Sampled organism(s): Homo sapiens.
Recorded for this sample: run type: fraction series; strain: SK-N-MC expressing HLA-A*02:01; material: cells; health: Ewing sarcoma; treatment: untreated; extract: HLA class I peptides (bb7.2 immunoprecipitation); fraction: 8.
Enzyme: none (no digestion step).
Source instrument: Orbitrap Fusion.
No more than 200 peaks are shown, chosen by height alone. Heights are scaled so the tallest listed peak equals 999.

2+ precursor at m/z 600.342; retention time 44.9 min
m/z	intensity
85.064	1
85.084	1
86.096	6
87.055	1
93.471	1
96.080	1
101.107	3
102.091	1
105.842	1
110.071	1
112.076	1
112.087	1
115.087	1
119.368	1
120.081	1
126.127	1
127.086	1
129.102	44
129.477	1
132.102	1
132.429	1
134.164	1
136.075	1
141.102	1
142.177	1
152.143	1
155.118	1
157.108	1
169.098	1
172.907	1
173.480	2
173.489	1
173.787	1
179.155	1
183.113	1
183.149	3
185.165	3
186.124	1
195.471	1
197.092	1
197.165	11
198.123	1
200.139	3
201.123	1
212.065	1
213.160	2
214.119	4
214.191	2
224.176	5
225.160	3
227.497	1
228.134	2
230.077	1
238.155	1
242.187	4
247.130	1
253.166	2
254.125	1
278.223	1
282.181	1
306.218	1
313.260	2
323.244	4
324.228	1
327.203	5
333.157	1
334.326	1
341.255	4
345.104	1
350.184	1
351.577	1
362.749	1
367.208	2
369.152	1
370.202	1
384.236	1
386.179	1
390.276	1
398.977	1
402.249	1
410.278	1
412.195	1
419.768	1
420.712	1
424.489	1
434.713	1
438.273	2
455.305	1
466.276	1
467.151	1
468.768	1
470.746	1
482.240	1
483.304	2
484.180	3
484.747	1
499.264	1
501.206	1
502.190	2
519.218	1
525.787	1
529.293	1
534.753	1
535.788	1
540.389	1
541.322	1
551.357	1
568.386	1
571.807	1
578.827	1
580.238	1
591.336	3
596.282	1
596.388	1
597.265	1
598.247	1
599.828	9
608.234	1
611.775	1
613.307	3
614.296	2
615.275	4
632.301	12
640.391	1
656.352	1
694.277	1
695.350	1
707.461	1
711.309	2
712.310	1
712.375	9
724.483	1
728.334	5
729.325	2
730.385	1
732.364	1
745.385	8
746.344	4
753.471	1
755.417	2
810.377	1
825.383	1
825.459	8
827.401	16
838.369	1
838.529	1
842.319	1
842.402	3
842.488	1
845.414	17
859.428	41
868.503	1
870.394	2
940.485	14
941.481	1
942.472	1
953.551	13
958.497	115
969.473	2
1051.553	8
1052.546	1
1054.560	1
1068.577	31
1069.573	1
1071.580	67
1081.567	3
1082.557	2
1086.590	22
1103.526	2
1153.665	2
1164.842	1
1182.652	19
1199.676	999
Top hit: KLVNIRNDDI [0.99]
PTMs: none
Formula: C51H90N16O17
Explained intensity: 84%
Bond coverage: 9 of 9
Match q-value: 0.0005
Peak annotations:
86.096  imm L/I
87.055  imm N
101.107  a_1
112.087  imm R-NH3
132.102  y_1
214.191  a_2
224.176  b_2-H2O
225.160  b_2-NH3
242.187  b_2
247.130  y_2
313.260  a_3
323.244  b_3-H2O
324.228  b_3-NH3
327.203  internal LVN
341.255  b_3
345.104  internal NDD
362.749  b_6^2+
384.236  internal NIR
386.179  internal RND
419.768  b_7^2+
438.273  b_4-NH3
468.768  b_8-NH3^2+
470.746  y_8-H2O^2+
483.304  internal VNIR
499.264  internal IRND
501.206  internal RNDD
525.787  b_9-H2O^2+
540.389  a_5
551.357  b_5-NH3
568.386  b_5
591.336  p-H2O^2+
614.296  y_5-H2O
615.275  y_5-NH3
632.301  y_5
707.461  b_6-NH3
724.483  b_6
745.385  y_6
838.529  b_7
842.402  y_7-NH3
859.428  y_7
940.485  y_8-H2O
941.481  y_8-H2O isotope
953.551  b_8
958.497  y_8
1051.553  b_9-NH3
1054.560  y_9-NH3
1068.577  b_9
1069.573  b_9 isotope
1071.580  y_9
1199.676  p